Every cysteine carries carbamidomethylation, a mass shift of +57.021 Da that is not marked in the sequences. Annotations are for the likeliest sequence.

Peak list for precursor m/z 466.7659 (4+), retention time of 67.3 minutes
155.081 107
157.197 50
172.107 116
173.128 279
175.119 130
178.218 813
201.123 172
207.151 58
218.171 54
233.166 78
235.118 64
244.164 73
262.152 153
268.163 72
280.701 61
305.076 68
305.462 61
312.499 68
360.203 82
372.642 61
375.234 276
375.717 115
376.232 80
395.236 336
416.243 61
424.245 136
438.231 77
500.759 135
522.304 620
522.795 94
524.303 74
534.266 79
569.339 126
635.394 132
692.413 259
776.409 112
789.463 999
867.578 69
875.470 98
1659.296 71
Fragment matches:
155.08,int. PG
173.13,a2
175.12,y1
201.12,b2
235.12,int. PH
262.15,y2
375.23,y3
395.24,y7++
522.30,y4
534.27,int. PHGLE
635.39,y5
692.41,y6
776.41,int. PHGLEK(gg)
789.46,y7
Best candidate: VTPHGLEK(gg)VPGIFISR
Chance of being right: 99%
Chemical formula: C85H138N24O23
Error: -1.2 ppm
Explained intensity: 57%
Backbone bonds with an ion: 8 of 15
Observed mass: 1863.034 Da

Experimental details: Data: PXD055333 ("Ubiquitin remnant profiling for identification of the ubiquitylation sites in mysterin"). Organism(s): Homo sapiens. Sample conditions: strain: HEK293T; material: cells; extract: K-ε-GG ubiquitin remnant peptide enrichment. Protease used: trypsin. Data were collected with HCD fragmentation on Orbitrap Fusion Lumos.